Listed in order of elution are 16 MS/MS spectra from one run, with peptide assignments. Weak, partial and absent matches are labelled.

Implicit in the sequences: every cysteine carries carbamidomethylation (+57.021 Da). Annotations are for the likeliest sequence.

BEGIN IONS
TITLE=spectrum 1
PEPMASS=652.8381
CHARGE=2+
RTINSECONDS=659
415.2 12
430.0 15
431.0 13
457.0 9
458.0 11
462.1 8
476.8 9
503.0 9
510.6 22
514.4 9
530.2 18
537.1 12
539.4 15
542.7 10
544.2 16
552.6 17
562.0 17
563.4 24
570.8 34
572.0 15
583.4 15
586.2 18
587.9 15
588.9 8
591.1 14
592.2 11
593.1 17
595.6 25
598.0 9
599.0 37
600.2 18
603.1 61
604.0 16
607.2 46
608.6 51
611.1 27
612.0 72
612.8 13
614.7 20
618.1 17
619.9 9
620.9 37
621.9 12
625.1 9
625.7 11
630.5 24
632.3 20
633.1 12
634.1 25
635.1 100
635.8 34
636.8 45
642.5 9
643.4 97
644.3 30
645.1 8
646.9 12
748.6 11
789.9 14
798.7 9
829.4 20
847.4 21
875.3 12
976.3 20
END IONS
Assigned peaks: y7+ 847.4; b4+ 458.0; b5+ +Q 586.2
Top candidate: VTQEQKEEVSK
Certainty: 70%
Close rivals: other [30%]

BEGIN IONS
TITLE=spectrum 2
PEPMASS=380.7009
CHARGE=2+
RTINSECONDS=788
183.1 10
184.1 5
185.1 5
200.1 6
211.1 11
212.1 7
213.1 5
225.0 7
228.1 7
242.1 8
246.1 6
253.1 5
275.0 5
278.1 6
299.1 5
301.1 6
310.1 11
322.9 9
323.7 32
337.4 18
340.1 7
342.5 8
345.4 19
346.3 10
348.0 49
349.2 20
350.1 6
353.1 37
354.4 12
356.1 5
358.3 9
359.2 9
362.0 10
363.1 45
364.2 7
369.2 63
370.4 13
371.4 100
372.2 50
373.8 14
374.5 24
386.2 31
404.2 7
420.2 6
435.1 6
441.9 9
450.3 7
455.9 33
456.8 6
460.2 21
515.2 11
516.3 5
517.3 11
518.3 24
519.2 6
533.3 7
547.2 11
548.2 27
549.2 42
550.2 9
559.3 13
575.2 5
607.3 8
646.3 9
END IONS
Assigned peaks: no assignments
Top candidate: no peptide assigned

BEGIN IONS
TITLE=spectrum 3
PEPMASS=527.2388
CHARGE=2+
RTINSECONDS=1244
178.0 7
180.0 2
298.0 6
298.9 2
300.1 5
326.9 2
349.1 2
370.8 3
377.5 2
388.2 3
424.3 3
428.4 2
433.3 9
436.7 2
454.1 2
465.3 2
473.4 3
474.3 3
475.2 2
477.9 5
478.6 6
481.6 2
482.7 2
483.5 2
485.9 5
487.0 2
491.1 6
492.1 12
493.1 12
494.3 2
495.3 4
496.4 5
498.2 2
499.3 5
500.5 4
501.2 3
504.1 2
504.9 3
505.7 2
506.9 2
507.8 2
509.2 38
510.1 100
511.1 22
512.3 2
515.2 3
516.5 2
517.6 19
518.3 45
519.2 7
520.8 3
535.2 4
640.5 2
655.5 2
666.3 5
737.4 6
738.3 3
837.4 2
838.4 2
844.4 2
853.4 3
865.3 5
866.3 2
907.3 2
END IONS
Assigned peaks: y3+ +AMK 349.1; y5+ +GE 535.2; y6+ +M 666.3; y7+ +A 737.4; y8+ +Q 865.3; y8++ 433.3; b4+ 388.2; b9+ 907.3; b3-NH3+ 300.1; b5-H2O+ 501.2; precursor-H2O++ 518.3; y7+ 13C 738.3; y8+ 13C 866.3
Top candidate: STQAMGEAMK
Certainty: 99%

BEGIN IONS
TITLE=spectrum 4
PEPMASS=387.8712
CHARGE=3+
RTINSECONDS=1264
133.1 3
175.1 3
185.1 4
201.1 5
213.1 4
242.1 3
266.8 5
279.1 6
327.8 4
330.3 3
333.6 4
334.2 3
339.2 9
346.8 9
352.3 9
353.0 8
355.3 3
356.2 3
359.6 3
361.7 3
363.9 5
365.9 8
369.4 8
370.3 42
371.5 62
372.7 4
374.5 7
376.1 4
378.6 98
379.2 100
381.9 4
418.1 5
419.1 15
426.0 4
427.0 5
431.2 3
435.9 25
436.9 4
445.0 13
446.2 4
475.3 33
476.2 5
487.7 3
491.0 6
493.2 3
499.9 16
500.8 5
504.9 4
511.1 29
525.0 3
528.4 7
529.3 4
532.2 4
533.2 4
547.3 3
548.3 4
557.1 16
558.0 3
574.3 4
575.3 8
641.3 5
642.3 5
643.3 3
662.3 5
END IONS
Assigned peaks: no assignments
Top candidate: unidentified

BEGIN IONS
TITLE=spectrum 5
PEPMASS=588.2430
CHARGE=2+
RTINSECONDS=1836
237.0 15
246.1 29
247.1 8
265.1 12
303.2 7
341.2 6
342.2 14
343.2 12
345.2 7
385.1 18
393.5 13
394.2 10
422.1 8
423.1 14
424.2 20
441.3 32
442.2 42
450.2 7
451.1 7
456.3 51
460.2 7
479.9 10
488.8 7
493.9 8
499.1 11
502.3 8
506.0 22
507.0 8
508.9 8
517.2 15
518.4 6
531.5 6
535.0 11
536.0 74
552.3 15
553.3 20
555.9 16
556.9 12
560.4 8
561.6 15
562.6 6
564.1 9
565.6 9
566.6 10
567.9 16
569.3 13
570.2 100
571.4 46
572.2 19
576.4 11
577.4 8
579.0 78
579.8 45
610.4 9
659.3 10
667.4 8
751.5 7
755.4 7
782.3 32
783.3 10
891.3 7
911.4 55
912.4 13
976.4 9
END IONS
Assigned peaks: y2+ +AR 246.1; y4+ +GF 450.2; y5+ +C 610.4; y6+ +G 667.4; y7+ +D 782.3; y8+ +E 911.4; y8++ 456.3; b2+ +TY 265.1; b3+ +E 394.2; a2+ 237.0; a7+ 755.4; precursor-H2O++ 579.0
Top candidate: TYEDGCGFAR
Certainty: 95%

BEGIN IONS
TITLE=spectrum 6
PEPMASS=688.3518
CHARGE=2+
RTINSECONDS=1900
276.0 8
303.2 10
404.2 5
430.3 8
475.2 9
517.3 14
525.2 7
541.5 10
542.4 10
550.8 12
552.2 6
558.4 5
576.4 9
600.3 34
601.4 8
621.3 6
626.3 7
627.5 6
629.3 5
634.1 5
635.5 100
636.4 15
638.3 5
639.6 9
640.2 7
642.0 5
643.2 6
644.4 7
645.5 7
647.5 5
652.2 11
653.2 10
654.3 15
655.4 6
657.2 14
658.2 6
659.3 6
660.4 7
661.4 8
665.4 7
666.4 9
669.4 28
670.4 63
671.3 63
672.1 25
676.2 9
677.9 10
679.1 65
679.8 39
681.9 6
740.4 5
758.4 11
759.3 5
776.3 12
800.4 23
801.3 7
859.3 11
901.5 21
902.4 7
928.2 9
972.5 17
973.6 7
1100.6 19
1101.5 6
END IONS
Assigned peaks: y2+ +QR 303.2; y5+ +PAE 600.3; y7+ +IS 800.4; y8+ +T 901.5; y9+ +A 972.5; y10+ +Q 1100.6; y10++ 550.8; b2+ +FQ 276.0; b3+ +Q 404.2; b4+ +A 475.2; b5+ +T 576.4; b7+ +IS 776.3; y6-H2O+ 669.4; y6-NH3+ 670.4; b5-H2O+ 558.4; b7-H2O+ 758.4; a6+ 661.4; precursor-H2O++ 679.1; y5+ 13C 601.4; y7+ 13C 801.3; y8+ 13C 902.4; y9+ 13C 973.6; y10+ 13C 1101.5
Top candidate: FQQATISPAEQR
Certainty: 90%

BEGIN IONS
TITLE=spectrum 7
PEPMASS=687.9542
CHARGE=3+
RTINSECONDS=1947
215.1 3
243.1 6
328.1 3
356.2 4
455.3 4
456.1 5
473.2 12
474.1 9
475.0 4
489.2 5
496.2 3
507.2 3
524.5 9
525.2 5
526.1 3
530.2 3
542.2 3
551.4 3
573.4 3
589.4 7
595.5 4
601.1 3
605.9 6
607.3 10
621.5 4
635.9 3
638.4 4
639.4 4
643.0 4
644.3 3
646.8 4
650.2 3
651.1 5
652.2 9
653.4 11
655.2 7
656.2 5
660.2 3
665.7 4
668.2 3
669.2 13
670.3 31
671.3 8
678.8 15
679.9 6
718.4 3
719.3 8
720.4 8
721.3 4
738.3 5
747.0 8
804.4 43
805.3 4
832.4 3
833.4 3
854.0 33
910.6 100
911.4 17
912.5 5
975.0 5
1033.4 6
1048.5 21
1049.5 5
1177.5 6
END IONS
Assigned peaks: y8++ 496.2; y12++ 747.0; y13++ +D 804.4; y14++ +V 854.0; y15++ +L 910.6; y15+++ 607.3; y16++ +E 975.0; b2+ +LE 243.1; b3+ +L 356.2; b4+ +V 455.3; a2+ 215.1
Top candidate: LELVDQDEEGHCNSECK
Certainty: 90%

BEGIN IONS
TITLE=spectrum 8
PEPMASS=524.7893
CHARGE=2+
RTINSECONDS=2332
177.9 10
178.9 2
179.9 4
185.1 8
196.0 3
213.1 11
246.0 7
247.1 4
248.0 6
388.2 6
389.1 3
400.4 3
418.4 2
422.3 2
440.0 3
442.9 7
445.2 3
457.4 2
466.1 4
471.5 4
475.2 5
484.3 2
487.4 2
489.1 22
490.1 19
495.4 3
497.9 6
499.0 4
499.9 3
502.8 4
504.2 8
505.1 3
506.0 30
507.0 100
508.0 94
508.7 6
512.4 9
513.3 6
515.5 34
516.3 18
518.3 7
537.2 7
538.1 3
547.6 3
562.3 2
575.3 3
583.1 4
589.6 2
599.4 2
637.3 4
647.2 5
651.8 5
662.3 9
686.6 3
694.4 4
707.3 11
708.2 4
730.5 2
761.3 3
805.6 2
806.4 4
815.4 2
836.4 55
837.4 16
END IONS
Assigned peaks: y4+ 466.1; y5+ +A 537.2; y7+ +GL 707.3; y8+ +E 836.4; b2+ +VI 213.1; b5+ +EGL 512.4; b8+ +ATM 815.4; a2+ 185.1; a5+ 484.3; precursor-H2O++ 515.5; y5+ 13C 538.1; y7+ 13C 708.2; y8+ 13C 837.4
Top candidate: VIEGLATMSK
Certainty: 75%
Close rivals: other [25%]

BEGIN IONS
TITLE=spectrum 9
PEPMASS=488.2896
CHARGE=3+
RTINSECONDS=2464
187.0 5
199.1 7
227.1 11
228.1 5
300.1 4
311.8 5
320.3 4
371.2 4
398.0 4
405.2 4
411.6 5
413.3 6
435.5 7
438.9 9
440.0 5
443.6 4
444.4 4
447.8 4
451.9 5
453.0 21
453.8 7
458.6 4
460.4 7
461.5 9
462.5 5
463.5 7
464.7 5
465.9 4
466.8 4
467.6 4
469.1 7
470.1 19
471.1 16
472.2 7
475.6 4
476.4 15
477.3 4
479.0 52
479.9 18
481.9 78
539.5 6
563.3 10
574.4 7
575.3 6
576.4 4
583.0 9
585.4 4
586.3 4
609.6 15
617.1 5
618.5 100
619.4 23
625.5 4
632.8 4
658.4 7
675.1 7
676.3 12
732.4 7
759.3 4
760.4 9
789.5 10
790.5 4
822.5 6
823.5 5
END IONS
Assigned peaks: no assignments
Top candidate: no confident match

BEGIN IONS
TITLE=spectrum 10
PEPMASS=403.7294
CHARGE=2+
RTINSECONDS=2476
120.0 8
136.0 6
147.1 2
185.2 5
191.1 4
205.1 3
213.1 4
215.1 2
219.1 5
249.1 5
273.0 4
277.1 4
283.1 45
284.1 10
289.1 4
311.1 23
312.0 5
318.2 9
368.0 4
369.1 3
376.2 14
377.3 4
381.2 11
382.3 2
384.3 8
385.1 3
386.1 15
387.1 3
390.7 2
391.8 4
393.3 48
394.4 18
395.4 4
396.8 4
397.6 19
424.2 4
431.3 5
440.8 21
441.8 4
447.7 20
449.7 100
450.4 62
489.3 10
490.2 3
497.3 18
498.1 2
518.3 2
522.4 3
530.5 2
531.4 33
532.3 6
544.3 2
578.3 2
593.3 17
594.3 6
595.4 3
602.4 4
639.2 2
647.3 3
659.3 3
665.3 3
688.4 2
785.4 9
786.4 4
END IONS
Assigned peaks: y3+ +GGR 289.1; y4+ +S 376.2; y5+ +L 489.3; y6+ +L 602.4; y7+ +G 659.3; b2+ +FG 205.1; b3+ +L 318.2; b4+ +L 431.3; b5+ +S 518.3; y2-NH3+ 215.1; y4+ 13C 377.3; y5+ 13C 490.2
Top candidate: FGLLSGGR
Certainty: 75%
Close rivals: other [25%]

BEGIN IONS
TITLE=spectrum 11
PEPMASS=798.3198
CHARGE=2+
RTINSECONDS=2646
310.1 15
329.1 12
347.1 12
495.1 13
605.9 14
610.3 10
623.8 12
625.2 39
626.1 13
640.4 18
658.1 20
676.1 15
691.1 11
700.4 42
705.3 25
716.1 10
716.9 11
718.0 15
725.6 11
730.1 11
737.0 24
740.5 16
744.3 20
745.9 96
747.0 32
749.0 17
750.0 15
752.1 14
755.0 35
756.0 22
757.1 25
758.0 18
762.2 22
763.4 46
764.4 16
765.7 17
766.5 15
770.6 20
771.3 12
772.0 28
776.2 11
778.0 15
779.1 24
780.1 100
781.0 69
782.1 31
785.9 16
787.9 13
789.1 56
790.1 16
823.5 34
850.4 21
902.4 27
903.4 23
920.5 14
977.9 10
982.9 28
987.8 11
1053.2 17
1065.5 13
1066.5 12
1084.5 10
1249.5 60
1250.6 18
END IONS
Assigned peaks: y2+ +YK 310.1; y6+ 755.0; y7+ +F 902.4; y8+ +Y 1065.5; y10+ +PS 1249.5; y10++ 625.2; y11++ +C 705.3; b3+ +EGC 347.1; b9+ 1084.5; y4-NH3+ 495.1; b3-H2O+ 329.1; precursor-H2O++ 789.1; y6+ 13C 756.0; y10+ 13C 1250.6
Top candidate: EGCPSYFNESDYK
Certainty: 95%

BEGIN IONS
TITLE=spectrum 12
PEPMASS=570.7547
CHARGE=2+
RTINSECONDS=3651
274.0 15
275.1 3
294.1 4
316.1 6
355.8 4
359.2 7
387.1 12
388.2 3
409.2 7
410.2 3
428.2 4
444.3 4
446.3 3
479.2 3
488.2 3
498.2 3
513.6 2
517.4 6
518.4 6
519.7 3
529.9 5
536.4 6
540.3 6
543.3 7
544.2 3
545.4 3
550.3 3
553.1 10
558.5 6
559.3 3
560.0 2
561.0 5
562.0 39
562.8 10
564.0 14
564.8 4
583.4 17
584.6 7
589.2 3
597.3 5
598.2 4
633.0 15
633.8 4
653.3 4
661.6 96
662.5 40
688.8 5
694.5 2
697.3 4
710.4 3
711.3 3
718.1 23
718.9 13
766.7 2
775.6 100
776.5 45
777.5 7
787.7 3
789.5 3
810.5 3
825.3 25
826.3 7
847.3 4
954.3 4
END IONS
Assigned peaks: y2+ +FK 294.1; y3+ +D 409.2; y4+ +M 540.3; y5+ +I 653.3; y7+ +GD 825.3; y8+ +E 954.3; b2+ +WE 316.1; b4+ +GD 488.2; b7+ +IMD 847.3; precursor-H2O++ 562.0; y7+ 13C 826.3
Top candidate: WEGDIMDFK
Certainty: 75%
Close rivals: other [25%]

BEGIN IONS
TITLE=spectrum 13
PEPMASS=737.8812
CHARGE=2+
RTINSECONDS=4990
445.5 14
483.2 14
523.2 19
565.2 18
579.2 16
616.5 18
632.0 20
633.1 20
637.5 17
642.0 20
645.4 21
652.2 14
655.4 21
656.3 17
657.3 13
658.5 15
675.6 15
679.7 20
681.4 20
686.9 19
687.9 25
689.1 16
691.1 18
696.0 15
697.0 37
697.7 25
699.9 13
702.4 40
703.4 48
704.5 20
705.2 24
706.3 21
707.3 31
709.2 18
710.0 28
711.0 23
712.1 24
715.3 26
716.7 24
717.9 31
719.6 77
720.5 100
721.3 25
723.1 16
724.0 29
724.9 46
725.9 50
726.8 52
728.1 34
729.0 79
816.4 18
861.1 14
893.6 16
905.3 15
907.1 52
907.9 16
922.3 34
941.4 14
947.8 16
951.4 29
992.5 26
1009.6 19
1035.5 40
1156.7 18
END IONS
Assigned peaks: y5+ 565.2; y8+ +EDI 922.3; y9+ +L 1035.5; y11++ +NL 632.0; y12++ +V 681.4; b10+ 1156.7; b8-NH3+ 893.6; precursor-H2O++ 729.0
Top candidate: LVNLLEDIMDGSR
Certainty: 60%
Close rivals: other [40%]

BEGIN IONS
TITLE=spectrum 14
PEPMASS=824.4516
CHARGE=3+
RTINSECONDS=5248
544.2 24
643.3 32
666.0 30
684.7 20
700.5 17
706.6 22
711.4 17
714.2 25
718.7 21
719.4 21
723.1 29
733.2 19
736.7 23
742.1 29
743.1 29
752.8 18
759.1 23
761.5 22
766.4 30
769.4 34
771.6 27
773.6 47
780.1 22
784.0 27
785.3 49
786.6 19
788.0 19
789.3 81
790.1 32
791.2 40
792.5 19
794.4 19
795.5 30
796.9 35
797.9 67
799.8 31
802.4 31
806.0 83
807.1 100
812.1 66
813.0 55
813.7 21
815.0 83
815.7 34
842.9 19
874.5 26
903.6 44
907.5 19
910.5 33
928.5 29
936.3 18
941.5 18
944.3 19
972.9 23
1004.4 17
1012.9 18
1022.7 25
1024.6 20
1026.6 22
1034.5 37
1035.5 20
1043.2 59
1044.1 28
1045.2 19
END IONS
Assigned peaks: no assignments
Top candidate: unidentified

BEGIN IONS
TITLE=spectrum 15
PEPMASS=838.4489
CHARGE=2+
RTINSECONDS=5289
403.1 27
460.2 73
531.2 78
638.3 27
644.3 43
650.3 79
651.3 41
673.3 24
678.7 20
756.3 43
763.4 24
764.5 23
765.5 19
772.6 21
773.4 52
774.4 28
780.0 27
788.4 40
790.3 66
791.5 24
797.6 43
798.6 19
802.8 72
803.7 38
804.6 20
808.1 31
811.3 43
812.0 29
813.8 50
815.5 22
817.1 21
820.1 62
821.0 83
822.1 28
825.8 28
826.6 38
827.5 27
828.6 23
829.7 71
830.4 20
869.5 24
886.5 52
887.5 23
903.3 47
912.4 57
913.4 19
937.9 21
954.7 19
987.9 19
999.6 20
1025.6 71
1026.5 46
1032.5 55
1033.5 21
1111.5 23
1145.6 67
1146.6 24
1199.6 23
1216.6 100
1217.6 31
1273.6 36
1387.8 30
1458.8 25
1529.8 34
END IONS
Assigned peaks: y4+ 460.2; y5+ +A 531.2; y7+ +KN 773.4; y8+ +I 886.5; y11+ +VMT 1217.6; y14++ +LDE 788.4; b7+ 790.3; b8+ +I 903.3; b10+ +KN 1145.6; b11+ +A 1216.6; b12++ +E 673.3; b13+ +I 1458.8; b14+ +A 1529.8; y8-NH3+ 869.5; b11-NH3+ or y11-H2O+ 1199.6; precursor-H2O++ 829.7; y7+ 13C 774.4; b7+ 13C 791.5; y8+ 13C 887.5; b10+ 13C 1146.6
Top candidate: TLDEVMTIKNAEIAK
Certainty: 95%

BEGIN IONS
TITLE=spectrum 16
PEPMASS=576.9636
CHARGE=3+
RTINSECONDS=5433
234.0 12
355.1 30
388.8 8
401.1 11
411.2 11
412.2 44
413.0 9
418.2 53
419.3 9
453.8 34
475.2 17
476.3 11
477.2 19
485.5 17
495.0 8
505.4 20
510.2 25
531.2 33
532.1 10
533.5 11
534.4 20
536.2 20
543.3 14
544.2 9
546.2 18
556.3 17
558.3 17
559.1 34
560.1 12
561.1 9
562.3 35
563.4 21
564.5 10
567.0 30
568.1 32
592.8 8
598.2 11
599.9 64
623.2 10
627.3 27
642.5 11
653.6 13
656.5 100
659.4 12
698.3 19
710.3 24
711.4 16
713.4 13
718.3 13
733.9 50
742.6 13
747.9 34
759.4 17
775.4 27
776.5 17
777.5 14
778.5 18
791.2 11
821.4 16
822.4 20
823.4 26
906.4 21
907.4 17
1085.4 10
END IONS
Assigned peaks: y3+ +NER 418.2; y4+ +L 531.2; y6+ +DL 759.4; y7+ +F 906.4; y7++ 453.8; y8++ +L 510.2; b6+ 710.3; b7+ +L 823.4; b7++ 412.2; b9+ +FD 1085.4; b9++ 543.3; b10++ +L 599.9; b11++ +L 656.5; b12++ +N 713.4; y3-NH3+ 401.1; y5-NH3+ 627.3; b9-H2O++ 534.4; y3+ 13C 419.3; y4+ 13C 532.1
Top candidate: HCALEVLFDLLNER
Certainty: 95%

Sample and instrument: The proteins were cleaved with trypsin. Ions fragmented via CID. Fragment m/z values are accurate only to about 0.5.